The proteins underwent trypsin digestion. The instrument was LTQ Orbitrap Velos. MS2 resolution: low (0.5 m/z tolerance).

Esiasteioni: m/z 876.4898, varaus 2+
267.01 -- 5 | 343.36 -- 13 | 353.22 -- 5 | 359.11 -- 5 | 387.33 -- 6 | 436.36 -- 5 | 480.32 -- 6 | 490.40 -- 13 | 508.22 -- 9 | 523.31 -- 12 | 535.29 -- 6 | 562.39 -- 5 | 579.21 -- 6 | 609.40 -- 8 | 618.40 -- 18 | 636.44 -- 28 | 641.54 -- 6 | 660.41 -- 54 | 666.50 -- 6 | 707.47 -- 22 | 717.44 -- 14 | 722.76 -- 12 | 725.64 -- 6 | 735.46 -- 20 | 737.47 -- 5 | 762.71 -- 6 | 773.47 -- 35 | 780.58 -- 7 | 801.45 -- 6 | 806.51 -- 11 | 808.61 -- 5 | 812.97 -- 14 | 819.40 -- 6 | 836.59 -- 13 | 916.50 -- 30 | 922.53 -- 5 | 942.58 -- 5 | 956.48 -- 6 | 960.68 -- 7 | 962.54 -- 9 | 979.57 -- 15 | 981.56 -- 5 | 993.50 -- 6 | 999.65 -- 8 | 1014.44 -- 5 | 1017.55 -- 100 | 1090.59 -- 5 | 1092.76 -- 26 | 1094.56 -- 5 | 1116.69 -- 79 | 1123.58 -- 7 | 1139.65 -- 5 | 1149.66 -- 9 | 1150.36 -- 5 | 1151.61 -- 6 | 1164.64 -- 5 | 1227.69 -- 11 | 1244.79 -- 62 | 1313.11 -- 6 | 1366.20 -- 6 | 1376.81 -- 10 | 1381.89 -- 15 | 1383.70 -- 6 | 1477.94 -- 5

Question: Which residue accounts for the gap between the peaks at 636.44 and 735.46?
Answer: Between the peaks lies a gap of 99.02, matching valine (V), for which the residue mass is 99.07.

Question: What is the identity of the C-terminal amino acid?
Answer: It is arginine (R).

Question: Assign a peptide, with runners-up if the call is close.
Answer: ISGLHQVTE[+14.0157]LGSELVR
Estimated confidence: 90%
Not ruled out: none in contention

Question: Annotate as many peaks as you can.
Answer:
387.33 y3
660.41 y6
773.47 y7
916.50 y8
1017.55 y9
1116.69 y10
1244.79 y11
1381.89 y12
508.22 b5
636.44 b6
735.46 b7
836.59 b8
979.57 b9
1092.76 b10
1149.66 b11
999.65 y9-H2O
1227.69 y11-NH3
1477.94 y13-NH3
353.22 b4-H2O
618.40 b6-H2O
717.44 b7-H2O
819.40 b8-NH3
962.54 b9-NH3
343.36 a4
480.32 a5
707.47 a7
808.61 a8
490.40 b5-H2O or b9^2+

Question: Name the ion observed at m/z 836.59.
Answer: The identity of the m/z 836.59 peak is b8: the first 8 residues (ISGLHQVT), charge 1+.